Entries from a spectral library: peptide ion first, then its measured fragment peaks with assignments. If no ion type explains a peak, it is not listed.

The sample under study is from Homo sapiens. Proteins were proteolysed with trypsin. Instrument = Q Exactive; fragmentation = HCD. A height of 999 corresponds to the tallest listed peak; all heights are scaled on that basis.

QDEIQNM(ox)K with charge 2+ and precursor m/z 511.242
<84.045, 330> <immonium E-H2O>
<84.082, 142> <immonium K-NH3>
<86.097, 999> <immonium L/I>
<101.072, 381> <a1>
<102.056, 358> <immonium E>
<129.103, 274> <y1-H2O>
<130.087, 116> <y1-NH3>
<147.114, 143> <y1>
<226.084, 145> <b2-H2O>
<227.070, 310> <b2-NH3>
<244.096, 109> <b2>
<294.151, 180> <y2>
<344.196, 132> <y3-CH4SO>
<355.129, 120> <b3-H2O>
<356.112, 293> <b3-NH3>
<373.140, 126> <b3>
<391.170, 118> <y3-NH3>
<408.196, 400> <y3>
<468.213, 99> <b4-H2O>
<502.235, 711> <p-H2O^2>
<518.246, 189> <y4-H2O>
<519.229, 435> <y4-NH3>
<536.257, 469> <y4>
<596.272, 86> <b5-H2O>
<649.335, 212> <y5>
<778.387, 170> <y6>
Conf.: 0.99